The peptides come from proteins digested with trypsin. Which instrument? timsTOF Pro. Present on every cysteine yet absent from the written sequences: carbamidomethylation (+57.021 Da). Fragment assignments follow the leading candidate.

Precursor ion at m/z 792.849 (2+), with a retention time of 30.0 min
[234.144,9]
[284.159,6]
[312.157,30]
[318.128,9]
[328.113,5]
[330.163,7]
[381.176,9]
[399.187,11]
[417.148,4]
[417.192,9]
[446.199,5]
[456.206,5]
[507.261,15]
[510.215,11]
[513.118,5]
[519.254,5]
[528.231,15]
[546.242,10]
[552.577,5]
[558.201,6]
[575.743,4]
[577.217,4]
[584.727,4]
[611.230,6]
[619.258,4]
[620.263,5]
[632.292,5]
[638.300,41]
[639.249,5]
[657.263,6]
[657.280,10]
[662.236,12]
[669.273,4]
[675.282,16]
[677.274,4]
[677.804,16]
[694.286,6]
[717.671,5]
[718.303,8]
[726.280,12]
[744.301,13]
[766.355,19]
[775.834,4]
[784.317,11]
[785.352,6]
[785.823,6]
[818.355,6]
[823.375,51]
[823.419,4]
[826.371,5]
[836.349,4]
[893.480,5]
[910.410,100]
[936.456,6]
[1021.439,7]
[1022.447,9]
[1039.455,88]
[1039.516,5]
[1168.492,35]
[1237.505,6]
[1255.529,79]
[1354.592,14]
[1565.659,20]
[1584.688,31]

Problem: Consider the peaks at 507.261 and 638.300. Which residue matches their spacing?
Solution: The spacing of 131.039 matches methionine (M), whose residue mass is 131.040.

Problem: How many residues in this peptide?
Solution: Peptide length = 14 residues.

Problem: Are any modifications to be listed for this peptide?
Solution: No, there is none to report.

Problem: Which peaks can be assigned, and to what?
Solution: y2 +SK (234.14) | y4 +CL (507.26) | y5 +M (638.30) | y6 +Q (766.36) | y7 +G (823.38) | y8 +S (910.41) | y9 +E (1039.46) | y10 +E (1168.49) | y11 +S (1255.53) | y12 +V (1354.59) | y12^2 (677.80) | b3 +ETV (330.16) | b4 +S (417.19) | b5 +E (546.24) | b6 +E (675.28) | y9-H2O (1021.44) | y10-H2O^2 (575.74) | y11-H2O (1237.51) | y11-H2O^2 (619.26) | b3-H2O (312.16) | b4-H2O (399.19) | b5-H2O (528.23) | b6-H2O (657.28) | b7-H2O (744.30) | prec (1584.69)

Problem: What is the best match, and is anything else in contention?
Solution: ETVSEESGQMCLSK
Match probability: 0.99
Could also be: none in contention

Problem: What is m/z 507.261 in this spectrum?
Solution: The m/z 507.261 peak is y4, meaning the last 4 residues (CLSK), charge 1+.

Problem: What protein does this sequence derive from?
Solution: Elongation factor 2 (LOC109105659, A0A8C1XBA2, Cyprinus carpio), residues 581 to 594; the same sequence is also encoded elsewhere (other genes: 6).